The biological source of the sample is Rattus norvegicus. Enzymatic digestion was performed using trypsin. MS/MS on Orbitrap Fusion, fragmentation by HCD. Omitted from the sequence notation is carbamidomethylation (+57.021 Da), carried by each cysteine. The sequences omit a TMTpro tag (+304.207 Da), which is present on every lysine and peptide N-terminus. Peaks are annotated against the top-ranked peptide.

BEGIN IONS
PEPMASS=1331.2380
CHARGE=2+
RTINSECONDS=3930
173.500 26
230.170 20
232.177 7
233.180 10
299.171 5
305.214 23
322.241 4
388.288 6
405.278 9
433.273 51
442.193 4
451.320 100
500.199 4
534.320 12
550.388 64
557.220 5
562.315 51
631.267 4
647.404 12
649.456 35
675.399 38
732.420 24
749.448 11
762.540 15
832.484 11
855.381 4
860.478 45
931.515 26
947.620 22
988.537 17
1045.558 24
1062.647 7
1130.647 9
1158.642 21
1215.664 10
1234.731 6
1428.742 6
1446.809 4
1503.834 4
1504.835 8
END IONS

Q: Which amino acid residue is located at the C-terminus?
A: Lysine, i.e. K.

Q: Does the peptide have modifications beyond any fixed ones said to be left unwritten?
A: Modifications to report: none.

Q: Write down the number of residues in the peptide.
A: Length: 21 residues.

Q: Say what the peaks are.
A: 299.171: internal LGQ, 305.214: intact tag, 405.278: a1, 433.273: b1, 451.320: y1, 500.199: internal PDATD, 534.320: a2, 550.388: y2, 557.220: internal PDATDG, 562.315: b2, 647.404: a3, 649.456: y3, 675.399: b3, 732.420: b4, 762.540: y4, 832.484: a5, 860.478: b5, 931.515: b6, 947.620: y6, 988.537: b7, 1045.558: b8, 1062.647: y7, 1130.647: a9, 1158.642: b9, 1215.664: b10, 1234.731: y9, 1446.809: y11, 1503.834: y12, 1504.835: y12+i

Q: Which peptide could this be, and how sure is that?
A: QELGQAGGLGPDATDGQLVVK
Estimated probability: 0.99

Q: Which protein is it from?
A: Retinol dehydrogenase 14 (Rdh14, A6HAN7), residues 90 to 110.

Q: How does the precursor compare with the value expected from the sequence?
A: Expected m/z 1331.2388; deviation -0.6 ppm.

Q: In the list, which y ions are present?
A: y1, y2, y3, y4, y6, y7, y9, y11 and y12.

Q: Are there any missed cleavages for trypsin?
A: None were missed.